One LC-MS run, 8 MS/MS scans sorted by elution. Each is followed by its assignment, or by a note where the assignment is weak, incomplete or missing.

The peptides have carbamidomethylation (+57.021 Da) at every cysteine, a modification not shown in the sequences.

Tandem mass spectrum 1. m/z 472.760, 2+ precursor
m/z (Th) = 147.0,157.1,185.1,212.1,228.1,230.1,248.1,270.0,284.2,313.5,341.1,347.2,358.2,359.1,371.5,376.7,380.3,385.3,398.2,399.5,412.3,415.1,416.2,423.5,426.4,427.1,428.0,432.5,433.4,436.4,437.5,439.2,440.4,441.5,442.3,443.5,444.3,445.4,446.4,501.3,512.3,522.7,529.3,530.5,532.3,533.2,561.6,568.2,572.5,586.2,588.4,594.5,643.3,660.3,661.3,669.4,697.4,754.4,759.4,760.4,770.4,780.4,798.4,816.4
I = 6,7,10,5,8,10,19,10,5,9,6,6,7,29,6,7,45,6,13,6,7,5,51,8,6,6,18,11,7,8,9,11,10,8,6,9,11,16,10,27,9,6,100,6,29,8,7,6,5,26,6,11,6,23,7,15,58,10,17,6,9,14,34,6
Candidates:
  RSN[+0.9840]GLPATK - 0.80
Peak annotations:
y1: 147.0
y2: 248.1
y4: 416.2
y6: 586.2
b3: 359.1
b7: 697.4
b8: 798.4
y2-H2O: 230.1
y6-H2O: 568.2
b3-H2O: 341.1
b8-H2O: 780.4
a5: 501.3
a7: 669.4
y4-H2O or b4-H2O: 398.2
y5 or b5: 529.3
y8-H2O or a8: 770.4

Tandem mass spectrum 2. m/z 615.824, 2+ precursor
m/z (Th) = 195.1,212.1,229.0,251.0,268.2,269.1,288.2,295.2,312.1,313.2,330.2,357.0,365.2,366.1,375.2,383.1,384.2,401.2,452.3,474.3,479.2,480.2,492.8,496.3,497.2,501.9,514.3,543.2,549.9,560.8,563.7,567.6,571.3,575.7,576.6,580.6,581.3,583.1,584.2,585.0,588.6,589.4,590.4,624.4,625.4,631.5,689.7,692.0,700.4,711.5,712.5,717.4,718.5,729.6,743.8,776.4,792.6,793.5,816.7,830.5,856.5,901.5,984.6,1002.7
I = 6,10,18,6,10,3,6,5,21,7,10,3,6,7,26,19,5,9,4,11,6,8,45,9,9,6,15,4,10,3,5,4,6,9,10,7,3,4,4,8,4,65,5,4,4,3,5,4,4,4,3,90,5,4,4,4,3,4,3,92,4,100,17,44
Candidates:
  NNTALQS[+27.9949]VSLR - 0.85
Molecular formula: C50H87N17O19
Bond coverage: 8 of 10
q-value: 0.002
Peak annotations:
y2: 288.2
y3: 375.2
y4: 474.3
y5: 589.4
y5++: 295.2
y6: 717.4
y7: 830.5
y8: 901.5
y9: 1002.7
y9++: 501.9
b2: 229.0
b3: 330.2
b4: 401.2
b5: 514.3
b8: 856.5
y5-H2O: 571.3
y6-NH3: 700.4
y9-H2O: 984.6
y9-H2O++: 492.8
y10-H2O++: 549.9
b2-NH3: 212.1
b3-H2O: 312.1
b4-H2O: 383.1
b5-H2O: 496.3
b5-NH3: 497.2
b6-H2O: 624.4
b6-NH3: 625.4
y5 iso1: 590.4
y6 iso1: 718.5

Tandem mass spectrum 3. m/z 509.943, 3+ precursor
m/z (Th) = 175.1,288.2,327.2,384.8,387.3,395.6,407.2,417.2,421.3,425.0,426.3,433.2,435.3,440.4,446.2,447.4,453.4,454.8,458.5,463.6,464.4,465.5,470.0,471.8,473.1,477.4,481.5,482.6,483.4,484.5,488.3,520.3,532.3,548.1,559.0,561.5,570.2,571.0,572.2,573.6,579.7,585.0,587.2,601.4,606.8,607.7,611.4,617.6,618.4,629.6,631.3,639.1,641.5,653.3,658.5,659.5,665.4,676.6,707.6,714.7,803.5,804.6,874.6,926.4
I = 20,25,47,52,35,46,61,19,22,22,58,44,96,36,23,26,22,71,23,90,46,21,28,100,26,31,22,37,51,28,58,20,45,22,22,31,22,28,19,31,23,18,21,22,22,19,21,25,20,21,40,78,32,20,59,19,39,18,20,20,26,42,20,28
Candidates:
  RIHMDDTGLTVLR selected as M+1 - 0.99
Molecular formula: C64H111N21O20S
Bond coverage: 10 of 12
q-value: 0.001
Peak annotations:
y1: 175.1
y2: 288.2
y3: 387.3
y4: 488.3
y5: 601.4
y6: 658.5
y8: 874.6
y11++: 629.6
b3: 407.2
b5: 653.3
b5++: 327.2
b6++: 384.8
b7++: 435.3
b8: 926.4
b8++: 463.6
b10++: 571.0
b11-H2O++: 611.4
b9++ or b4-H2O: 520.3
y6 iso1: 659.5

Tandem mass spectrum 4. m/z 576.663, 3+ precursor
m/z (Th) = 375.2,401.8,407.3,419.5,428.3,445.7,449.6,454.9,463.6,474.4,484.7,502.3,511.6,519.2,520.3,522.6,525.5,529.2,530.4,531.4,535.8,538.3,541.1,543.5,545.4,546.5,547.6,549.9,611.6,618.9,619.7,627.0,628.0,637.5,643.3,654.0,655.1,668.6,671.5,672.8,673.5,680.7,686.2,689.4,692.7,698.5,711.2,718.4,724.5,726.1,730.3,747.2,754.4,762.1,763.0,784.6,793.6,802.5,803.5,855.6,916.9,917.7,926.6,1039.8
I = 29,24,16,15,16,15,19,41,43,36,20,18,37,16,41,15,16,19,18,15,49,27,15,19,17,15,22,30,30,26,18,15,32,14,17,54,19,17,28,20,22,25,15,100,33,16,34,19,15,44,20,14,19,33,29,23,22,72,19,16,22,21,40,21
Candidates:
  AALLRNN[+0.9840]TALQSVSLR - 0.55
  AALLRN[+0.9840]NTALQSVSLR - 0.40
Peak annotations (top candidate):
y3: 375.2
y4: 474.4
y6: 689.4
y7: 802.5
y10++: 545.4
y12++: 680.7
y14++: 793.6
b7: 754.4
b9: 926.6
b9++: 463.6
b10++: 520.3
b12++: 628.0
b9-H2O++: 454.9
b13-H2O++: 668.6
b8++ or y8-H2O++: 428.3
y6-H2O or y12-H2O++: 671.5
y7 iso1: 803.5

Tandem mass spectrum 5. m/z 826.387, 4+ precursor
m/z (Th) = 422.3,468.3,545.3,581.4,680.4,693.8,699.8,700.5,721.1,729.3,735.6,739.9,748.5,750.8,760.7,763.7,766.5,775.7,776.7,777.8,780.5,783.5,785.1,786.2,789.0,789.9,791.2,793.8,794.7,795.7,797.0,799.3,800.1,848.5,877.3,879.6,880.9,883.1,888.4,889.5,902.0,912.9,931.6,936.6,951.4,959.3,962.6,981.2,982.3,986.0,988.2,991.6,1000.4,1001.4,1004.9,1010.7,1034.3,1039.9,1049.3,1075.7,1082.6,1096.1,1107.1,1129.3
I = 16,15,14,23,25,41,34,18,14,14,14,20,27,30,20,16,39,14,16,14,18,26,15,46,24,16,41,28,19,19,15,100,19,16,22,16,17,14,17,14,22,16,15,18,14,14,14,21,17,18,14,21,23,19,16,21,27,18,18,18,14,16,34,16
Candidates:
  MQASKFPEEGGFGDEDETEQPLLPTPGAAPR selected as M+1 - 0.55
Peak annotations:
y8: 766.5
y9: 879.6
y15++: 789.0
b20++: 1107.1

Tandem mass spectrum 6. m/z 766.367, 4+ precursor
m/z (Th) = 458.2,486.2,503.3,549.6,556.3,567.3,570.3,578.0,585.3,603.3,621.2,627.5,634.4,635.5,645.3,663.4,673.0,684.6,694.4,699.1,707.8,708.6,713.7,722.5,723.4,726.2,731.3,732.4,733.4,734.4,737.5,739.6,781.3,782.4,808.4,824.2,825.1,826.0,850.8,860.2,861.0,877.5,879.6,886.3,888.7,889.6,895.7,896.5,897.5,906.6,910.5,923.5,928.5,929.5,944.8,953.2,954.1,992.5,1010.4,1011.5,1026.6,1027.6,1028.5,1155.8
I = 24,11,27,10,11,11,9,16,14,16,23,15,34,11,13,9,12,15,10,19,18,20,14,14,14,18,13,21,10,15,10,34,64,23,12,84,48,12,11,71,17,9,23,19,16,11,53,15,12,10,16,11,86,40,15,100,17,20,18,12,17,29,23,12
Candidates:
  HYTVGSYDSFDAASDCIIEDKTVVLQK selected as M+1 - 0.99
Molecular formula: C134H205N33O47S
Bond coverage: 9 of 26
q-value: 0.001
Peak annotations:
y13++: 781.3
y14++: 824.2
y15++: 860.2
y16++: 895.7
y17++: 953.2
y18++: 1026.6
b6: 645.3
b7: 808.4
b8: 923.5
b9: 1010.4
b9 iso1: 1011.5

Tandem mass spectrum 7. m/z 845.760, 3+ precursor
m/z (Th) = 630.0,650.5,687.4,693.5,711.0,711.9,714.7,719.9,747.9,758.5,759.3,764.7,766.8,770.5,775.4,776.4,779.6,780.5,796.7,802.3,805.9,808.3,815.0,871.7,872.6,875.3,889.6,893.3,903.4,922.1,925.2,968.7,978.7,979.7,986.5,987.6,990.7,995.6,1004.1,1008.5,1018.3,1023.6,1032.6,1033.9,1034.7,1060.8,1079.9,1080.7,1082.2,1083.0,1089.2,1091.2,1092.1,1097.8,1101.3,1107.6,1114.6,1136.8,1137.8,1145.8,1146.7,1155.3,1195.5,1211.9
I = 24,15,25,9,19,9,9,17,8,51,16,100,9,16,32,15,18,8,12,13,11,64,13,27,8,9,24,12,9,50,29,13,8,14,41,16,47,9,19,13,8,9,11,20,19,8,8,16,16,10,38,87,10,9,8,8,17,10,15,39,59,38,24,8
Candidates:
  ILQNSHGVEEEYQDLASALGLVK with a sodium ion in place of a proton (+21.982 Da) (unlocalised) - 0.90
Peak annotations:
y7: 687.4
y8: 758.5
y9: 871.7
y10: 986.5
y11: 1114.6
y14++: 779.6
y17++: 922.1
y18++: 990.7
y20++: 1091.2
y21++: 1155.3
y22++: 1211.9
y22+++: 808.3
b10: 1107.6
b11++: 630.0
b13++: 775.4
b15++: 889.6
b18++: 1004.1
b19++: 1060.8
b20++: 1089.2
b21++: 1145.8
b17++ or y10-H2O: 968.7
y8 iso1: 759.3
y9 iso1: 872.6
y10 iso1: 987.6

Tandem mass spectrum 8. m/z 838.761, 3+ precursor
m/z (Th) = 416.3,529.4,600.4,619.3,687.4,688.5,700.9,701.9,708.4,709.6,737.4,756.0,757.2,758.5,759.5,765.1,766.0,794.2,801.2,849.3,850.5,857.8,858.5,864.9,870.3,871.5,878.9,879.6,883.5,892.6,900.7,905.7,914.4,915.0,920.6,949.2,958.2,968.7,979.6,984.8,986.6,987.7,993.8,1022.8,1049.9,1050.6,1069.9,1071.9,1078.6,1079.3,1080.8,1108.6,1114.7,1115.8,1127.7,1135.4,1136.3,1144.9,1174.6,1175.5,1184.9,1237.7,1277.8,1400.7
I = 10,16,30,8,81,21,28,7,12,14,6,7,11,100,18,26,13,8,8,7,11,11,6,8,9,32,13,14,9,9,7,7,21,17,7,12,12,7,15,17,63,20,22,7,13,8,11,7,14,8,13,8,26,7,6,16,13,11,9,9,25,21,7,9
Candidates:
  ILQN[+0.9840]SHGVEEEYQDLASALGLVK - 0.85
  ILQ[+0.9840]NSHGVEEEYQDLASALGLVK - 0.05
Molecular formula: C110H176N28O39
Bond coverage: 17 of 22
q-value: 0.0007
Peak annotations (top candidate):
y4: 416.3
y5: 529.4
y6: 600.4
y7: 687.4
y8: 758.5
y9: 871.5
y10: 986.6
y11: 1114.7
y12: 1277.8
y20++: 1080.8
y21++: 1144.9
y22+++: 801.2
b8: 850.5
b10: 1108.6
b11: 1237.7
b11++: 619.3
b12: 1400.7
b12++: 700.9
b13++: 765.1
b15++: 878.9
b16++: 914.4
b17++: 958.2
b18++: 993.8
b19++: 1049.9
b20++: 1078.6
b21++: 1135.4
b22++: 1184.9
y10-H2O: 968.7
b13-H2O++: 756.0
y18++ or b9: 979.6
y7 iso1: 688.5
y8 iso1: 759.5
y10 iso1: 987.7
y11 iso1: 1115.8

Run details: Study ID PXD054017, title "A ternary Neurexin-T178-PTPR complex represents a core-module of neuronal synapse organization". Species in the dataset: Mus musculus and Rattus norvegicus. The sample: material: brain membrane fraction; genotype: NRX3 knockout; treatment: affinity purification with anti-NRX3; method: Orbitrap Elite, CID top10. Digest: trypsin. The spectra were recorded with CID fragmentation. MS2 resolution: low (0.5 m/z tolerance).